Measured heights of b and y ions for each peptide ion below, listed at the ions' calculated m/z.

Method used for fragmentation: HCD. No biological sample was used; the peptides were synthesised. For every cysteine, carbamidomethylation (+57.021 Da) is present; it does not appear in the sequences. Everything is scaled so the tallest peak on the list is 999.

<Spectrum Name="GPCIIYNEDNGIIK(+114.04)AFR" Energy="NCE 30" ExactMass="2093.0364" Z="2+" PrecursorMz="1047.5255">
<mz_values>155.0815 175.1190 315.1122 322.1874 393.2245 428.1962 541.2803 635.3624 695.8573 704.3436 748.4464 861.5305 918.5519 947.4291 970.4883 1032.5948 1147.6218 1276.6644 1390.7074 1553.7706 1666.8547 1779.9388</mz_values>
<intensity_values>90 210 999 130 300 559 220 280 30 90 290 50 160 40 40 310 260 230 519 679 290 40</intensity_values>
<annotation>"b(2)" "y(1)" "b(3)" "y(2)" "y(3)" "b(4)" "b(5)" "y(4)" "y(11)++" "b(6)" "y(5)" "y(6)" "y(7)" "b(8)" "y(15)++" "y(8)" "y(9)" "y(10)" "y(11)" "y(12)" "y(13)" "y(14)"</annotation>
</Spectrum>

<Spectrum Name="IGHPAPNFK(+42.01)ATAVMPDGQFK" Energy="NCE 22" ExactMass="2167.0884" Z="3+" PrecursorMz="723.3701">
<mz_values>147.1128 308.1717 346.1741 411.6944 476.2616 479.2613 502.7693 538.2878 547.2710 588.8116 624.3302 673.8644 691.3409 739.3846 822.3815 834.4257 921.4499 992.4870 1004.5312 1075.5684 1093.5347 1164.5718 1247.6531</mz_values>
<intensity_values>90 50 50 90 30 40 270 300 30 290 509 480 999 140 719 50 709 260 100 190 250 250 50</intensity_values>
<annotation>"y(1)" "b(3)" "y(6)++" "y(7)++" "b(5)" "y(4)" "b(9)++" "b(10)++" "y(10)++" "b(11)++" "b(12)++" "b(13)++" "y(6)" "b(14)++" "y(7)" "b(8)" "y(8)" "y(9)" "b(9)" "b(10)" "y(10)" "y(11)" "b(12)"</annotation>
</Spectrum>

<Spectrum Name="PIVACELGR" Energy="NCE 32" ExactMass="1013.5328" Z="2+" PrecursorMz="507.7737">
<mz_values>175.1190 211.1441 232.1404 310.2125 345.2245 381.2496 474.2671 634.2977 705.3348 804.4033 917.4873</mz_values>
<intensity_values>40 529 30 120 60 30 40 180 529 999 180</intensity_values>
<annotation>"y(1)" "b(2)" "y(2)" "b(3)" "y(3)" "b(4)" "y(4)" "y(5)" "y(6)" "y(7)" "y(8)"</annotation>
</Spectrum>

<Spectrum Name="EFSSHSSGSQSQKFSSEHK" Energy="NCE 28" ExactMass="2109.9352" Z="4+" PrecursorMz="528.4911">
<mz_values>147.1128 277.1183 284.1717 402.5352 431.5458 431.7245 450.5530 495.7538 500.2463 539.2698 554.2606 583.2713 587.2784 603.2991 612.2820 646.8151 661.3048 675.3259 718.8419 734.3468 762.3578 830.8873 862.4418</mz_values>
<intensity_values>70 10 80 20 30 20 10 20 50 290 170 270 60 90 999 70 70 160 60 80 110 20 30</intensity_values>
<annotation>"y(1)" "b(2)" "y(2)" "y(10)+++" "y(11)+++" "y(7)++" "y(12)+++" "y(8)++" "y(4)" "y(9)++" "y(15)+++" "y(16)+++" "y(5)" "y(10)++" "y(17)+++" "y(11)++" "y(18)+++" "y(12)++" "y(13)++" "y(6)" "y(14)++" "y(15)++" "y(7)"</annotation>
</Spectrum>

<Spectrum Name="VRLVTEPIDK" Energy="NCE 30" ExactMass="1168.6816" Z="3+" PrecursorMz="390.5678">
<mz_values>147.1128 236.6419 256.1768 262.1397 285.1921 369.2609 375.2238 468.3293 472.2766 535.8138 569.3770 601.3192 698.4196 702.3668</mz_values>
<intensity_values>200 599 240 759 90 350 260 500 999 10 330 40 210 70</intensity_values>
<annotation>"y(1)" "y(4)++" "b(2)" "y(2)" "b(5)++" "b(3)" "y(3)" "b(4)" "y(4)" "y(9)++" "b(5)" "y(5)" "b(6)" "y(6)"</annotation>
</Spectrum>

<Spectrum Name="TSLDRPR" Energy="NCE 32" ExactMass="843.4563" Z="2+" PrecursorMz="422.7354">
<mz_values>175.1190 189.0870 272.1717 328.6956 372.2116 428.2728 656.3839</mz_values>
<intensity_values>999 340 390 140 250 160 120</intensity_values>
<annotation>"y(1)" "b(2)" "y(2)" "y(5)++" "y(6)++" "y(3)" "y(5)"</annotation>
</Spectrum>

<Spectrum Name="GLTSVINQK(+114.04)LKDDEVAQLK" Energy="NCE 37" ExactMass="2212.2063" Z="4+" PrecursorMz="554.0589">
<mz_values>147.1128 171.1128 260.1969 272.1605 388.2554 459.2926 523.2798 558.3610 687.4036 700.8908 764.9201 802.4305 813.4465 821.9416 878.4836 917.4575 928.0178 1045.5524 1158.6365 1400.7744</mz_values>
<intensity_values>699 729 779 90 250 999 70 460 230 290 170 140 260 619 490 619 150 250 280 90</intensity_values>
<annotation>"y(1)" "b(2)" "y(2)" "b(3)" "y(3)" "y(4)" "y(9)++" "y(5)" "y(6)" "y(11)++" "y(12)++" "y(7)" "b(8)" "y(13)++" "y(14)++" "y(8)" "y(15)++" "y(9)" "y(10)" "y(11)"</annotation>
</Spectrum>

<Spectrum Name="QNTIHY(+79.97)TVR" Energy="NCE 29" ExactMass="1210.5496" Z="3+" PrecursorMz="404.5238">
<mz_values>175.1190 274.1874 344.1565 375.2350 378.1654 434.7075 485.2313 542.2528 618.2647 755.3236 868.4077</mz_values>
<intensity_values>260 100 10 190 999 220 150 50 490 320 50</intensity_values>
<annotation>"y(1)" "y(2)" "b(3)" "y(3)" "y(5)++" "y(6)++" "y(7)++" "y(8)++" "y(4)" "y(5)" "y(6)"</annotation>
</Spectrum>

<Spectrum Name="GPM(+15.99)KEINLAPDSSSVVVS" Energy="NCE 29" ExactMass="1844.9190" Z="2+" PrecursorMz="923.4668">
<mz_values>205.1183 302.1169 304.1867 430.2119 485.7549 534.2813 559.2545 591.7948 635.3108 664.3512 672.3385 678.8268 722.3428 771.8771 779.3781 786.3815 821.4113 870.9455 876.4309 899.4655 947.4680 970.5026 1067.5554 1182.5823 1269.6144 1356.6464 1443.6785 1542.7468 1641.8153</mz_values>
<intensity_values>120 40 40 80 30 10 100 20 60 10 629 40 130 150 10 160 180 70 230 400 80 999 20 40 30 20 40 60 30</intensity_values>
<annotation>"y(2)" "b(3)" "y(3)" "b(4)" "b(9)++" "b(10)++" "b(5)" "b(11)++" "b(12)++" "y(7)" "b(6)" "b(13)++" "b(14)++" "b(15)++" "y(8)" "b(7)" "b(16)++" "b(17)++" "y(9)" "b(8)" "y(10)" "b(9)" "b(10)" "b(11)" "b(12)" "b(13)" "b(14)" "b(15)" "b(16)"</annotation>
</Spectrum>

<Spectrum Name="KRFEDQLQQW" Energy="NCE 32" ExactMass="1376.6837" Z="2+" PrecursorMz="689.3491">
<mz_values>205.0972 285.2033 333.1557 338.6743 402.7036 459.2456 523.2749 561.3143 587.3042 676.3413 804.3999 917.4839 1045.5425 1173.6011</mz_values>
<intensity_values>350 60 190 40 90 160 220 100 200 529 500 519 999 200</intensity_values>
<annotation>"y(1)" "b(2)" "y(2)" "b(5)++" "b(6)++" "b(7)++" "b(8)++" "b(4)" "b(9)++" "b(5)" "b(6)" "b(7)" "b(8)" "b(9)"</annotation>
</Spectrum>

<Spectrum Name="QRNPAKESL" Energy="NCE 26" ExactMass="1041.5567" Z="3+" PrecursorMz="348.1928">
<mz_values>132.1019 200.1086 219.1339 248.6350 284.1535 285.1670 322.6843 348.1765 399.2099 412.7223 456.2383 457.7563 476.2715 496.2627 547.3086 567.2997 644.3614 695.3947 758.4043</mz_values>
<intensity_values>280 30 170 60 20 170 519 40 999 60 260 80 500 20 220 360 100 30 20</intensity_values>
<annotation>"y(1)" "b(3)++" "y(2)" "b(4)++" "b(5)++" "b(2)" "y(6)++" "y(3)" "b(3)" "b(7)++" "b(8)++" "y(8)++" "y(4)" "b(4)" "y(5)" "b(5)" "y(6)" "b(6)" "y(7)"</annotation>
</Spectrum>

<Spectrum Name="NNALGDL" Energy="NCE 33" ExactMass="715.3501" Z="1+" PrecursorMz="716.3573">
<mz_values>132.1019 229.0931 247.1288 300.1302 304.1503 413.2143 417.2344 488.2715 585.2627</mz_values>
<intensity_values>30 729 60 999 40 40 60 10 20</intensity_values>
<annotation>"y(1)" "b(2)" "y(2)" "b(3)" "y(3)" "b(4)" "y(4)" "y(5)" "b(6)"</annotation>
</Spectrum>

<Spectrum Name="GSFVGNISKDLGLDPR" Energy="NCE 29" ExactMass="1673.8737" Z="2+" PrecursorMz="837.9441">
<mz_values>175.1190 272.1717 292.1292 557.3042 642.8489 670.3882 675.3461 692.3832 765.9174 785.4152 809.4334 890.4730 913.5101 1000.5422 1005.5000 1113.6262 1118.5841 1227.6692 1284.6907 1403.7166</mz_values>
<intensity_values>50 999 30 20 20 20 30 20 30 20 20 10 20 90 40 20 30 20 60 360</intensity_values>
<annotation>"y(1)" "y(2)" "b(3)" "y(5)" "y(12)++" "y(6)" "b(7)" "y(13)++" "y(14)++" "y(7)" "y(15)++" "b(9)" "y(8)" "y(9)" "b(10)" "y(10)" "b(11)" "y(11)" "y(12)" "b(14)"</annotation>
</Spectrum>

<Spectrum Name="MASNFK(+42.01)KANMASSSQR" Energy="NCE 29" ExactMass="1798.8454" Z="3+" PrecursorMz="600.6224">
<mz_values>175.1190 203.0849 290.1169 303.1775 390.2096 404.1598 460.7366 477.2416 517.7581 540.2667 551.2283 564.2736 583.2783 625.3195 635.3107 698.8537 721.3338 755.8752 766.3512 799.3912 834.9097 849.4287 880.3942 920.4658 951.4313 1034.5088 1079.5262 1249.6317</mz_values>
<intensity_values>100 480 110 20 120 20 10 280 80 180 20 989 80 380 799 290 20 220 290 999 539 20 290 60 370 110 220 60</intensity_values>
<annotation>"y(1)" "b(2)" "b(3)" "y(2)" "y(3)" "b(4)" "b(8)++" "y(4)" "b(9)++" "y(10)++" "b(5)" "y(5)" "b(10)++" "y(11)++" "y(6)" "y(12)++" "b(6)" "y(13)++" "y(7)" "y(14)++" "y(15)++" "b(7)" "y(8)" "b(8)" "y(9)" "b(9)" "y(10)" "y(11)"</annotation>
</Spectrum>